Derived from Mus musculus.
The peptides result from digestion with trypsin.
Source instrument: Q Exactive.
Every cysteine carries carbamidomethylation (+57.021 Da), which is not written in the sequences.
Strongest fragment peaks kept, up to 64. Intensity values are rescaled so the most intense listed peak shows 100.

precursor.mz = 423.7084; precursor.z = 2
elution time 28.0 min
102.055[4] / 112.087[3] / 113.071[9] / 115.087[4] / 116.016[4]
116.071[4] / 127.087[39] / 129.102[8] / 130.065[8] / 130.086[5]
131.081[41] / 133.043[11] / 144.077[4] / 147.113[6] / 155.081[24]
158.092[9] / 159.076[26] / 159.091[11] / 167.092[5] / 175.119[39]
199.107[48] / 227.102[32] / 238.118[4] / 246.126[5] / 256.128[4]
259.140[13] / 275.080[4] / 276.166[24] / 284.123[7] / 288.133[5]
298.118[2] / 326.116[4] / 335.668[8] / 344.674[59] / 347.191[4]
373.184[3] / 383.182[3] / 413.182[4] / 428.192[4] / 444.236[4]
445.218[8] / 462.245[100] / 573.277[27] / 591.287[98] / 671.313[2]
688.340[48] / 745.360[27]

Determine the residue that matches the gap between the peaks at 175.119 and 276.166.
Measured gap 101.047 versus residue mass 101.048: a match to threonine (T).

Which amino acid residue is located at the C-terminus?
It is arginine (R).

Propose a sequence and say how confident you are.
{"TGPEWTR": "99%"}

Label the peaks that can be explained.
[(102.055, "immonium E"), (112.087, "immonium R-NH3"), (127.087, "internal GP-CO"), (131.081, "a2"), (155.081, "internal GP"), (158.092, "y1-NH3"), (159.076, "b2"), (159.091, "immonium W"), (175.119, "y1"), (199.107, "internal PE-CO"), (227.102, "internal PE"), (238.118, "b3-H2O"), (256.128, "b3"), (259.140, "y2-NH3"), (276.166, "y2"), (284.123, "internal GPE"), (288.133, "internal WT"), (335.668, "y5-H2O 2+"), (344.674, "y5 2+"), (373.184, "y6 2+"), (413.182, "internal PEW"), (444.236, "y3-H2O"), (445.218, "y3-NH3"), (462.245, "y3"), (573.277, "y4-H2O"), (591.287, "y4"), (671.313, "y5-NH3"), (688.340, "y5"), (745.360, "y6")]